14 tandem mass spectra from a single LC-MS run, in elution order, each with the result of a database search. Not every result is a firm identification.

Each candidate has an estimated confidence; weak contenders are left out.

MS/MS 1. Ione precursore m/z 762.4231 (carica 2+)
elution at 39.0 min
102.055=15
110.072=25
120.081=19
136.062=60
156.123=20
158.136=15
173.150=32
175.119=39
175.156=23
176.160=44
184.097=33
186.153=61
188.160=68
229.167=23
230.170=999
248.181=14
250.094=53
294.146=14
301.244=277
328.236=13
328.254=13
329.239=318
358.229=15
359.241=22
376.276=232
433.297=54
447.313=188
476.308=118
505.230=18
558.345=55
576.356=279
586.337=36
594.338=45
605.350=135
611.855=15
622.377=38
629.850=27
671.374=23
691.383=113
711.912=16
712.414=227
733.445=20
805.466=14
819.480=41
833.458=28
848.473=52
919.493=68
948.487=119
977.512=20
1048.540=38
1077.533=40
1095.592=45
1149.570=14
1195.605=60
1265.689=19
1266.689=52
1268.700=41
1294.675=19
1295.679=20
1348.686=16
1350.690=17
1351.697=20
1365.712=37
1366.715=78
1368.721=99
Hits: {"[+229.1629]-VFEK[+100.0160]DEAK[+229.1629]": "high, 90%"}
Bonds covered: 7 of 7
Identified fragments: {"376.276": "y1", "447.313": "y2", "576.356": "y3", "691.383": "y4", "919.493": "y5", "1048.540": "y6", "1195.605": "y7", "329.239": "b1", "476.308": "b2", "605.350": "b3", "833.458": "b4", "948.487": "b5", "1077.533": "b6", "558.345": "y3-H2O", "301.244": "a1", "805.466": "a4", "505.230": "int(FEK[+100.0160])", "102.055": "Imm-E", "120.081": "Imm-F", "230.170": "intact tag"}

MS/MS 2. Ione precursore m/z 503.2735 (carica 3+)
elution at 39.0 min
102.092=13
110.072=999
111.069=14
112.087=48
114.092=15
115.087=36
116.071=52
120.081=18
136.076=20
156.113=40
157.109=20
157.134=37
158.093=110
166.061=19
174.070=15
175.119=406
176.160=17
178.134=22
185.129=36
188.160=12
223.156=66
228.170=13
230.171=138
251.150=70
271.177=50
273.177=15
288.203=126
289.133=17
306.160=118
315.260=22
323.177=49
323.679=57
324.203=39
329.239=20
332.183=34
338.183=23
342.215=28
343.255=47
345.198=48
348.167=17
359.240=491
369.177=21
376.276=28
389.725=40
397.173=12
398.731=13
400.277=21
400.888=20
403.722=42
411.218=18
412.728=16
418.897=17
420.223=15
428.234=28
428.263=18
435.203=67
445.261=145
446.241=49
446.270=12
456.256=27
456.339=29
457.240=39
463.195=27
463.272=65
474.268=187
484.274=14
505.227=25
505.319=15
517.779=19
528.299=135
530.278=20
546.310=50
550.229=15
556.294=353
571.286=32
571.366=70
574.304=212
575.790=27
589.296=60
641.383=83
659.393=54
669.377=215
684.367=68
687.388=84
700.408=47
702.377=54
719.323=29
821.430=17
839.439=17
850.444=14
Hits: not identified

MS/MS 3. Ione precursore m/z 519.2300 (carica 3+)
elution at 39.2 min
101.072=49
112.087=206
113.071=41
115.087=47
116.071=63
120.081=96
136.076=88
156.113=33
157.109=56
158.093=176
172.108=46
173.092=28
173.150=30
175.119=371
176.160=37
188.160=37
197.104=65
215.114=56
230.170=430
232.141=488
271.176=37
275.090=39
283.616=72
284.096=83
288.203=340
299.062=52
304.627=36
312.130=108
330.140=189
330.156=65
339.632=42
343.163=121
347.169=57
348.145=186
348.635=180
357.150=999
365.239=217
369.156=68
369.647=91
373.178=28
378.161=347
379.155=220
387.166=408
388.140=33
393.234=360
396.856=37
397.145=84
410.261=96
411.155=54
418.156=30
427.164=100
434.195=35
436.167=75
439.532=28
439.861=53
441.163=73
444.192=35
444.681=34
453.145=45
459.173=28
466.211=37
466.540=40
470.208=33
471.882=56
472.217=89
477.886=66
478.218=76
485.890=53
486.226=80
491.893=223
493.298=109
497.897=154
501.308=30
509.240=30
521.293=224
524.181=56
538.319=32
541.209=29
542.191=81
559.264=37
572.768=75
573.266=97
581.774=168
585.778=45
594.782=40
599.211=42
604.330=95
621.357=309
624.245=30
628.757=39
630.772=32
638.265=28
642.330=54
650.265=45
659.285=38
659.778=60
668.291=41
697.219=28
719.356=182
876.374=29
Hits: {"[+229.1629]-YQM[+15.9949]DFLQDGR with a calcium ion in place of two protons (+37.947 Da) (unlocalised)": "high, 90%"}
Identified fragments: {"175.119": "y1", "232.141": "y2", "387.166": "y6^2", "444.681": "y7^2", "393.234": "b1", "521.293": "b2", "157.109": "y1-H2O", "158.093": "y1-NH3", "215.114": "y2-NH3", "304.627": "y5-H2O^2", "378.161": "y6-H2O^2", "436.167": "y7-NH3^2", "604.330": "b3-CH4SO", "719.356": "b4-CH4SO", "365.239": "a1", "493.298": "a2", "497.897": "precursor-CH4SO^3", "542.191": "int(FLQD[+37.9469])", "101.072": "Imm-Q", "112.087": "Imm-R-NH3", "120.081": "Imm-F", "136.076": "Imm-Y", "230.170": "intact tag"}

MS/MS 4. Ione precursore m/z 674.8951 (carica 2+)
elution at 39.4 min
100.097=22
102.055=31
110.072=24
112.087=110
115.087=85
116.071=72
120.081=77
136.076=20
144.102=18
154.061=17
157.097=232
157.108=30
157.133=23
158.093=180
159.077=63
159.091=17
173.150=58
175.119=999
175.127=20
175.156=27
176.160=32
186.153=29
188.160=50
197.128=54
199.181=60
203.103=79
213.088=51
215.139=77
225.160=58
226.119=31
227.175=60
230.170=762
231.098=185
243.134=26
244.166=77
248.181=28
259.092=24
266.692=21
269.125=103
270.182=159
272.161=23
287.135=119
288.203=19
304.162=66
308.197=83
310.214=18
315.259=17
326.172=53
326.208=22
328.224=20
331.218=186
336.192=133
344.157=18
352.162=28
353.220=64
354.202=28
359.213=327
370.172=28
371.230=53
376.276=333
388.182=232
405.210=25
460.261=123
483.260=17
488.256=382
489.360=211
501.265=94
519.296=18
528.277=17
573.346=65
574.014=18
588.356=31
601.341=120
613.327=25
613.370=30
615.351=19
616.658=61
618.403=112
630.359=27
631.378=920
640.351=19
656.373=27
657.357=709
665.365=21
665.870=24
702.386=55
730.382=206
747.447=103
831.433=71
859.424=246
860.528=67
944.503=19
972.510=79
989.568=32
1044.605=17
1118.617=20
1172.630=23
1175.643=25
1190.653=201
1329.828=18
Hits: {"[+229.1629]-EEIEELK[+229.1629] selected as M+1": "very low, 30%", "[+229.1629]-EELEEIK[+229.1629] selected as M+1": "very low, 30%", "[+229.1629]-EELEELK[+229.1629] selected as M+1": "very low, 30%"}
Identified fragments under the best match: {"376.276": "y1", "489.360": "y2", "618.403": "y3", "747.447": "y4", "860.528": "y5", "989.568": "y6", "359.213": "b1", "488.256": "b2", "601.341": "b3", "730.382": "b4", "859.424": "b5", "972.510": "b6", "331.218": "a1", "460.261": "a2", "573.346": "a3", "702.386": "a4", "831.433": "a5", "102.055": "Imm-E", "230.170": "intact tag"}

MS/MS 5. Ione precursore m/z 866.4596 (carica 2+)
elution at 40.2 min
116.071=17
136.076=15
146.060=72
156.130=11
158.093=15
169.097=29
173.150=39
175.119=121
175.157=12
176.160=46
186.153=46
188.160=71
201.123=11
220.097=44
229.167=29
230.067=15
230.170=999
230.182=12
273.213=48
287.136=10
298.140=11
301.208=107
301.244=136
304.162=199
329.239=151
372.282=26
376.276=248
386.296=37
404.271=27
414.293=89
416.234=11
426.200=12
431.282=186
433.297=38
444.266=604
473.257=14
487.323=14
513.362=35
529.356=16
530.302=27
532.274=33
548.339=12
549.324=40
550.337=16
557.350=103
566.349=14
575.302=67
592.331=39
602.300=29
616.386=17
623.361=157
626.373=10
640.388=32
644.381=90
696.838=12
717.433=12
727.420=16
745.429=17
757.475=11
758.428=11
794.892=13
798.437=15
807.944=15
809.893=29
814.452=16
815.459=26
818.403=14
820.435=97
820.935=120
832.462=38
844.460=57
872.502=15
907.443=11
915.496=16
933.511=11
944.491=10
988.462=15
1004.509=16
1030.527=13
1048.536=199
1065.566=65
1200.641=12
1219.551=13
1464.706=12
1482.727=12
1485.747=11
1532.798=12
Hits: {"[+229.1629]-ALVGSGASVNDLDER": "moderate, 80%"}
Identified fragments: {"175.119": "y1", "304.162": "y2", "532.274": "y4", "1219.551": "y12", "301.208": "b1", "414.293": "b2", "513.362": "b3", "872.502": "b8", "1200.641": "b11", "158.093": "y1-NH3", "287.136": "y2-NH3", "273.213": "a1", "386.296": "a2", "230.170": "intact tag"}

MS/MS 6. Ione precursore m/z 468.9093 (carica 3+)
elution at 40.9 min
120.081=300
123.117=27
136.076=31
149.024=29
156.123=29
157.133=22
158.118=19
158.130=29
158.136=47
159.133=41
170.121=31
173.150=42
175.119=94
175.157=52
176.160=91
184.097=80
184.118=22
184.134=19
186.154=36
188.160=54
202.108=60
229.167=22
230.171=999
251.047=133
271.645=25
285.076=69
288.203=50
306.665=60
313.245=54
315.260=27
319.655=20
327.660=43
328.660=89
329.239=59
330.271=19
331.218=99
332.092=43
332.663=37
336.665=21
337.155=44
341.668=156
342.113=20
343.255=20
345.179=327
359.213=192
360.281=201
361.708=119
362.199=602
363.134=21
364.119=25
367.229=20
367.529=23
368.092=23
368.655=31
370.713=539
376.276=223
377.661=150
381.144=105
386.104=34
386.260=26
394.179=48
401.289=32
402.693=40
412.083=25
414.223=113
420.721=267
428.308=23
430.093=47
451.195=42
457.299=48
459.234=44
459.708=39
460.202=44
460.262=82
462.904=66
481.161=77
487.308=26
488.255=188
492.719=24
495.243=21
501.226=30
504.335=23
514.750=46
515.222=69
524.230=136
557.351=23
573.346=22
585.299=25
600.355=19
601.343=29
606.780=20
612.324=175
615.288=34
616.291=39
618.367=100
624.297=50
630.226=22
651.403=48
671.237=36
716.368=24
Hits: {"[+229.1629]-EELDFQK[+229.1629] plus a calcium ion in place of two protons (+37.947 Da), site not determined": "moderate, 75%"}
Identified fragments: {"376.276": "y1", "504.335": "y2", "651.403": "y3", "402.693": "y4^2", "459.234": "y5^2", "359.213": "b1", "488.255": "b2", "601.343": "b3", "487.308": "y2-NH3", "394.179": "y4-NH3^2", "514.750": "y6-H2O^2", "331.218": "a1", "460.262": "a2", "573.346": "a3", "462.904": "precursor-H2O^3", "120.081": "Imm-F", "230.171": "intact tag"}

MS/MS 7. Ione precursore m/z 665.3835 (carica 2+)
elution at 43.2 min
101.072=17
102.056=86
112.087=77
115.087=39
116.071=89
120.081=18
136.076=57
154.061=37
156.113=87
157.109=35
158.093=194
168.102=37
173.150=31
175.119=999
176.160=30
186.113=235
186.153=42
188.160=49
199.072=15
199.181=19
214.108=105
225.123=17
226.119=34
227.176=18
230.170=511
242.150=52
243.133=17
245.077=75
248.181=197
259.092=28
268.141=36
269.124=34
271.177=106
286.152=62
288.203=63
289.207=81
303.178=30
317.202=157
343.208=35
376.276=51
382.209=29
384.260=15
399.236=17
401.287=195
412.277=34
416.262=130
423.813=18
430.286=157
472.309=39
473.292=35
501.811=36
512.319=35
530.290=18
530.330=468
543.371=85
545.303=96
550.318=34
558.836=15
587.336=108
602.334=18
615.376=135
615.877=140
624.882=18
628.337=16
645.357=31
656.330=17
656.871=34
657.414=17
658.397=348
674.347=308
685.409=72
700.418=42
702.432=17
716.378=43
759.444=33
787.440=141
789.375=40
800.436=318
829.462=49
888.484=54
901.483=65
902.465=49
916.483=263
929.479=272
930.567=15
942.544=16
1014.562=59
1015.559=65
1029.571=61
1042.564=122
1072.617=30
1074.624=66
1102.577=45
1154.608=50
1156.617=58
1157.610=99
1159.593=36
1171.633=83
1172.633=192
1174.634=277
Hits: {"[+229.1629]-INK[+100.0160]DELIR": "high, 90%"}
Bonds covered: 5 of 7
Identified fragments: {"175.119": "y1", "288.203": "y2", "401.287": "y3", "530.330": "y4", "645.357": "y5", "685.409": "b3", "800.436": "b4", "929.479": "b5", "1042.564": "b6", "157.109": "y1-H2O", "158.093": "y1-NH3", "271.177": "y2-NH3", "384.260": "y3-NH3", "512.319": "y4-H2O", "628.337": "y5-NH3", "657.414": "a3", "901.483": "a5", "1014.562": "a6", "656.871": "precursor-NH3^2", "102.056": "Imm-E", "112.087": "Imm-R-NH3", "230.170": "intact tag", "1015.559": "a6 isotope"}

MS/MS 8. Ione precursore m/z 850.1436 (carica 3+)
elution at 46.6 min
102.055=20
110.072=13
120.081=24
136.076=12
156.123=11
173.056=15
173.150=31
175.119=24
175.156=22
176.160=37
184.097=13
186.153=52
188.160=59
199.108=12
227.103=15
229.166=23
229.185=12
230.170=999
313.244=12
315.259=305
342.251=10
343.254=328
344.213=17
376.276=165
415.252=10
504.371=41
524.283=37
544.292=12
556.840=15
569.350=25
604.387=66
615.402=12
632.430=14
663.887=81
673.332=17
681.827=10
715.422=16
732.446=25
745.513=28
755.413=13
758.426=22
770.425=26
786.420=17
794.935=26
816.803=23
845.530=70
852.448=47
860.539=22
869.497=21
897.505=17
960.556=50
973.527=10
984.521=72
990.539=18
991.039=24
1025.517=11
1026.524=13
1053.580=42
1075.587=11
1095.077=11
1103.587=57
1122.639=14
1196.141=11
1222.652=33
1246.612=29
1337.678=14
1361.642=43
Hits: {"[+229.1629]-IPEGEK[+229.1629]VDFDDIQK[+100.0160]K[+229.1629]": "high, 85%"}
Bonds covered: 12 of 14
Identified fragments: {"376.276": "y1", "604.387": "y2", "732.446": "y3", "845.530": "y4", "960.556": "y5", "1075.587": "y6", "1222.652": "y7", "1337.678": "y8", "897.505": "y10^2", "990.539": "y12^2", "1103.587": "y14^2", "343.254": "b1", "569.350": "b3", "755.413": "b5", "556.840": "b6^2", "663.887": "b8^2", "794.935": "b10^2", "852.448": "b11^2", "715.422": "y3-NH3", "1095.077": "y14-NH3^2", "786.420": "b10-NH3^2", "315.259": "a1", "199.108": "int(PE-CO)", "227.103": "int(PE)", "770.425": "int(PEGEK[+229.1629])", "869.497": "int(PEGEK[+229.1629]V)", "102.055": "Imm-E", "120.081": "Imm-F", "230.170": "intact tag", "991.039": "y12^2 isotope"}

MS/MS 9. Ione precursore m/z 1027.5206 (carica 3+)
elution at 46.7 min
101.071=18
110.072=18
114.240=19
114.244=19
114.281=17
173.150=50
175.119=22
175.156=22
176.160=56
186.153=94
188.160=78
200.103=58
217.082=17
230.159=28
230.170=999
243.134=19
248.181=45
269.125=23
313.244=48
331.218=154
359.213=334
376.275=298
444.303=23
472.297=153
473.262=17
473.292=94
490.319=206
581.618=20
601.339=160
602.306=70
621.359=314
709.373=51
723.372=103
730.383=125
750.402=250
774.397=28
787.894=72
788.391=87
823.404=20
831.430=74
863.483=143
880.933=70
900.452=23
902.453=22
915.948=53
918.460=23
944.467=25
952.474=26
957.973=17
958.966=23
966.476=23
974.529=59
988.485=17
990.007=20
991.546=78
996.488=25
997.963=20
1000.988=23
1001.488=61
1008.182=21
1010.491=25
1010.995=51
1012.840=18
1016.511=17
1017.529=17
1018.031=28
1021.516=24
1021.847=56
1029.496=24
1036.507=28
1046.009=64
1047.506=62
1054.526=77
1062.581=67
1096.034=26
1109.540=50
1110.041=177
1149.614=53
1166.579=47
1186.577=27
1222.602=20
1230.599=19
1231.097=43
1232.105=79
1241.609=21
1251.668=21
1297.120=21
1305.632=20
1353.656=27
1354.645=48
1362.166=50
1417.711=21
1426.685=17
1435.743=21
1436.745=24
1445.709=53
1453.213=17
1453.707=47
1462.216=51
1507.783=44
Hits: {"[+229.1629]-ELEETSERLEEAGGATSAQIEMNK[+229.1629]": "moderate, 75%"}
Identified fragments: {"376.275": "y1", "490.319": "y2", "621.359": "y3", "750.402": "y4", "863.483": "y5", "991.546": "y6", "1062.581": "y7", "1149.614": "y8", "1435.743": "y12", "1017.529": "y17^2", "359.213": "b1", "472.297": "b2", "601.339": "b3", "730.383": "b4", "831.430": "b5", "918.460": "b6", "1047.506": "b7", "602.306": "b8^2", "723.372": "b10^2", "787.894": "b11^2", "823.404": "b12^2", "915.948": "b15^2", "966.476": "b16^2", "1109.540": "b19^2", "1230.599": "b21^2", "473.292": "y2-NH3", "709.373": "y12-H2O^2", "1232.105": "y21-NH3^2", "900.452": "b6-H2O", "1029.496": "b7-H2O", "1186.577": "b8-NH3", "1000.988": "b17-H2O^2", "1036.507": "b18-H2O^2", "331.218": "a1", "444.303": "a2", "1021.516": "precursor-H2O^3", "1021.847": "precursor-NH3^3", "200.103": "int(AQ)", "217.082": "int(SE)", "243.134": "int(LE)", "101.071": "Imm-Q", "230.170": "intact tag", "788.391": "b11^2 isotope", "1018.031": "y17^2 isotope", "1231.097": "b21^2 isotope", "1436.745": "y12 isotope"}

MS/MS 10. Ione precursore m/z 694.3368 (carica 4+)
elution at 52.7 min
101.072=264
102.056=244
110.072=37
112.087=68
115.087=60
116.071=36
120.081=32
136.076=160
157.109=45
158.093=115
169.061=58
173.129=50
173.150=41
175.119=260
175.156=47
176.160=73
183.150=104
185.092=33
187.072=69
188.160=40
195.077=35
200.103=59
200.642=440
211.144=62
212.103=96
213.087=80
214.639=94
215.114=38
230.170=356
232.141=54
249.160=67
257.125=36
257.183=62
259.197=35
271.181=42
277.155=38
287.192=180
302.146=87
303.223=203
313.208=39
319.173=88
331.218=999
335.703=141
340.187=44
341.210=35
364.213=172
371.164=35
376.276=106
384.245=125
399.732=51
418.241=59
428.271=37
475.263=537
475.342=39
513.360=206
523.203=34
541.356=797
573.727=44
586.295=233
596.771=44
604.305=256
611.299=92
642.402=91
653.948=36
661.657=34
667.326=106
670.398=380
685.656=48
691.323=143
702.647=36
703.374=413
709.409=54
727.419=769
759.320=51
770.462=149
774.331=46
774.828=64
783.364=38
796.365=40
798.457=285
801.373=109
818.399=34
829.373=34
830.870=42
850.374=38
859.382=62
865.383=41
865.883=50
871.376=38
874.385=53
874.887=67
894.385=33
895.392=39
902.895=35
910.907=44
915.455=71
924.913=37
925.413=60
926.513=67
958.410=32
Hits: no reliable match

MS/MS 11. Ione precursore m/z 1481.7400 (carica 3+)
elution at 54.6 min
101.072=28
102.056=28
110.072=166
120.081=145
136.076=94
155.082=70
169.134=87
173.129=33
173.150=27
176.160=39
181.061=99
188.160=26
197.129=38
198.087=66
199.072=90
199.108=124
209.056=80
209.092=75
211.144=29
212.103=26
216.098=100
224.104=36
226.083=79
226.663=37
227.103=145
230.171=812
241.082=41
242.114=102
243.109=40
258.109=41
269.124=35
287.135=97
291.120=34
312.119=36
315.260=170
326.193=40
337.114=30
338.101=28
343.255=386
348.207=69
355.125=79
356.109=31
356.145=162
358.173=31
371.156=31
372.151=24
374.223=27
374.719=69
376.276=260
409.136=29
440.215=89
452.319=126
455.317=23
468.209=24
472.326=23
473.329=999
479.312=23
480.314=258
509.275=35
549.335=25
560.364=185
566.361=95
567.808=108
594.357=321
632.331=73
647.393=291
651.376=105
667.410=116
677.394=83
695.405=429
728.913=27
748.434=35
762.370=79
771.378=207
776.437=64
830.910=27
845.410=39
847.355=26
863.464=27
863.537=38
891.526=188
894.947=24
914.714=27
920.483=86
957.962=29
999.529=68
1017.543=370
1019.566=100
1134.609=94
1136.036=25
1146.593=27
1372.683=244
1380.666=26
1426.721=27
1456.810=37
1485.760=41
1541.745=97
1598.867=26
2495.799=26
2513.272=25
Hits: {"[+229.1629]-LHNTPVQDEYDFVGSLNQEAASQAILPEEPGSESSPK[+229.1629] selected as M+1": "moderate, 80%", "[+229.1629]-LHNTPVQDEYDFVGSLN[+0.9840]QEAASQAILPEEPGSESSPK[+229.1629]": "very low, 10%"}
Identified fragments under the best match: {"376.276": "y1", "473.329": "y2", "560.364": "y3", "647.393": "y4", "776.437": "y5", "863.464": "y6", "920.483": "y7", "1017.543": "y8", "509.275": "y8^2", "1146.593": "y9", "1372.683": "y11", "1485.760": "y12", "343.255": "b1", "480.314": "b2", "594.357": "b3", "695.405": "b4", "348.207": "b4^2", "891.526": "b6", "1134.609": "b8", "567.808": "b8^2", "632.331": "b9^2", "1426.721": "b10", "1541.745": "b11", "771.378": "b11^2", "455.317": "y2-H2O", "999.529": "y8-H2O", "677.394": "b4-H2O", "762.370": "b11-H2O^2", "957.962": "b15-NH3^2", "315.260": "a1", "452.319": "a2", "566.361": "a3", "667.410": "a4", "863.537": "a6", "155.082": "int(PG)", "169.134": "int(PV-CO)", "197.129": "int(PV)", "198.087": "int(NT-H2O)", "199.108": "int(TP)", "209.092": "int(PE-H2O)", "211.144": "int(LP)", "216.098": "int(NT)", "224.104": "int(PGS-H2O)", "227.103": "int(PE)", "242.114": "int(PGS)", "243.109": "int(NQ)", "258.109": "int(QE)", "269.124": "int(ASQ-H2O)", "287.135": "int(ASQ)", "356.145": "int(PEE)", "358.173": "int(AASQ)", "371.156": "int(EPGS)", "372.151": "int(NQE)", "440.215": "int(PVQD)", "101.072": "Imm-Q", "102.056": "Imm-E", "110.072": "Imm-H", "120.081": "Imm-F", "136.076": "Imm-Y", "230.171": "intact tag"}

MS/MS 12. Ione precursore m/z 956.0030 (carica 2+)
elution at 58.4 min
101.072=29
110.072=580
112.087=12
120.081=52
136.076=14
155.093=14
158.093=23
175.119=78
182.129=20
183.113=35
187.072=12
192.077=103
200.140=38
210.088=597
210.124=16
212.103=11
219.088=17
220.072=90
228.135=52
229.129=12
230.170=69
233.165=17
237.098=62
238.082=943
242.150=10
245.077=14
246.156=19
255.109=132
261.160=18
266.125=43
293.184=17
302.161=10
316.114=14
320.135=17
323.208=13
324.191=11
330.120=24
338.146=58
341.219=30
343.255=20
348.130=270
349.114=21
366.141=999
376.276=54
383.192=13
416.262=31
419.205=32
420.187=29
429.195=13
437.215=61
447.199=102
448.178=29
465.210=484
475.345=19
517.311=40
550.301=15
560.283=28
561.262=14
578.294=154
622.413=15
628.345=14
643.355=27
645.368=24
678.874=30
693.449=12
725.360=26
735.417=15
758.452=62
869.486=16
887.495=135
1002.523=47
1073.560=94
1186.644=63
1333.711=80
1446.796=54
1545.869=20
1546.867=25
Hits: {"[+229.1629]-LDFHPYAIFLM[+15.9949]E[+14.0157]R": "high, 90%"}
Bonds covered: 7 of 12
Identified fragments: {"175.119": "y1", "465.210": "y3", "578.294": "y4", "725.360": "y5", "343.255": "b1", "1002.523": "b6", "1073.560": "b7", "1186.644": "b8", "1333.711": "b9", "1446.796": "b10", "158.093": "y1-NH3", "447.199": "y3-H2O", "560.283": "y4-H2O", "561.262": "y4-NH3", "110.072": "Imm-H", "112.087": "Imm-R-NH3", "120.081": "Imm-F", "136.076": "Imm-Y", "230.170": "intact tag"}

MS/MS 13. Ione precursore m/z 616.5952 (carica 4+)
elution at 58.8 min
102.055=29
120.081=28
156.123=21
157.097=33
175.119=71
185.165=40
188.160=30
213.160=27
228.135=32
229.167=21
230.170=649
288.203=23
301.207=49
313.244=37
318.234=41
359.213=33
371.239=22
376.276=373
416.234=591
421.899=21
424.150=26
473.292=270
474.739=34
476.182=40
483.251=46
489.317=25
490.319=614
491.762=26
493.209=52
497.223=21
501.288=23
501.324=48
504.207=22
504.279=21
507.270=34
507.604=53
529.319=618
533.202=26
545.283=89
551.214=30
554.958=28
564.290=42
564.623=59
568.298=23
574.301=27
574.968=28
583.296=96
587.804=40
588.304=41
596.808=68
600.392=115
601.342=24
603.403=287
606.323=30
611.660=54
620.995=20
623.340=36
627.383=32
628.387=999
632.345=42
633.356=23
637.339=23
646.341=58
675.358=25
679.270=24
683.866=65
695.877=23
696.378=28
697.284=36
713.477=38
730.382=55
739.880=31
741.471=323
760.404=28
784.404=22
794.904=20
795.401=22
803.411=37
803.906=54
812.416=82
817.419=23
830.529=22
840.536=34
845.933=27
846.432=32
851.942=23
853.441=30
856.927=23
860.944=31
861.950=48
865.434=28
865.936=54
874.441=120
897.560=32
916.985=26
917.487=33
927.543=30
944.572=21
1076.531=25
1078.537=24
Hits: {"[+229.1629]-ADLVIVGAEGVVENGGIINK[+229.1629] plus a calcium ion in place of two protons (+37.947 Da), site not determined": "high, 90%"}
Identified fragments: {"376.276": "y1", "490.319": "y2", "603.403": "y3", "830.529": "y6", "944.572": "y7", "812.416": "y14^2", "861.950": "y15^2", "301.207": "b1", "416.234": "b2", "529.319": "b3", "628.387": "b4", "741.471": "b5", "840.536": "b6", "897.560": "b7", "473.292": "y2-NH3", "927.543": "y7-NH3", "803.411": "y14-H2O^2", "803.906": "y14-NH3^2", "853.441": "y15-NH3^2", "501.324": "a3", "600.392": "a4", "713.477": "a5", "157.097": "int(VG)", "185.165": "int(LV-CO)", "213.160": "int(LV)", "228.135": "int(IN)", "102.055": "Imm-E", "230.170": "intact tag"}

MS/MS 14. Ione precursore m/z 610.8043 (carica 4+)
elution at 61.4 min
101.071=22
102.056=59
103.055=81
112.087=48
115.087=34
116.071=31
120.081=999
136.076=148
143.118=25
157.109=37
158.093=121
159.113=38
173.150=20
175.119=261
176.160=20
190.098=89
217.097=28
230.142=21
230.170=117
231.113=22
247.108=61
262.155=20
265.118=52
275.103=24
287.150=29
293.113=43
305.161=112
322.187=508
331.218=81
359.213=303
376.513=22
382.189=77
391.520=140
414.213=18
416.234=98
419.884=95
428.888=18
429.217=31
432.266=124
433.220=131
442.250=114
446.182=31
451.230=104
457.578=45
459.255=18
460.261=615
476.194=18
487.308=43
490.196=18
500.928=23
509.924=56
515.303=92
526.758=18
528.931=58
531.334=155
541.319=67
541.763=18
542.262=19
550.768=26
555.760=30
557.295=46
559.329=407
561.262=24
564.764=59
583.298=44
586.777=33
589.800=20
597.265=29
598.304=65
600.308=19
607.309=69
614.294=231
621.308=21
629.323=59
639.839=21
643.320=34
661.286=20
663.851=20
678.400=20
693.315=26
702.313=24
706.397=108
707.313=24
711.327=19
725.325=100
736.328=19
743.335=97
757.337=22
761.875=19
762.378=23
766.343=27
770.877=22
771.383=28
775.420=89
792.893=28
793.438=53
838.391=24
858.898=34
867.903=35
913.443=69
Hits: {"[+229.1629]-ETVFSVQNLIEGLEYEFR with a calcium ion in place of two protons (+37.947 Da); the site is not settled": "high, 90%"}
Identified fragments: {"175.119": "y1", "322.187": "y2", "451.230": "y3", "614.294": "y4", "743.335": "y5", "913.443": "y7", "597.265": "y9^2", "867.903": "y14^2", "359.213": "b1", "460.261": "b2", "559.329": "b3", "706.397": "b4", "157.109": "y1-H2O", "158.093": "y1-NH3", "305.161": "y2-NH3", "433.220": "y3-H2O", "725.325": "y5-H2O", "702.313": "y11-NH3^2", "766.343": "y12-NH3^2", "858.898": "y14-H2O^2", "442.250": "b2-H2O", "541.319": "b3-H2O", "775.420": "b5-H2O", "331.218": "a1", "432.266": "a2", "531.334": "a3", "678.400": "a4", "265.118": "int(EY-CO)", "275.103": "int(EY-H2O)", "293.113": "int(EY)", "101.071": "Imm-Q", "102.056": "Imm-E", "112.087": "Imm-R-NH3", "120.081": "Imm-F", "136.076": "Imm-Y", "230.170": "intact tag"}

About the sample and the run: The sample was prepared from Mus musculus. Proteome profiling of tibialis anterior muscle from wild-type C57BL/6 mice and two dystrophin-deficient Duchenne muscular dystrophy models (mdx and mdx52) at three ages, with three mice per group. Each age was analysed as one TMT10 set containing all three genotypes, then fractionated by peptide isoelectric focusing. Experimental condition: strain: C57BL/6 background; material: tibialis anterior muscle; health: mixed: healthy and Duchenne muscular dystrophy models; multiplexed genotypes: wild type, mdx, mdx52 (3 mice each); fraction: IEF fraction 23. Proteins were subjected to digestion with trypsin. Fragment spectra were generated by HCD and measured on Q Exactive.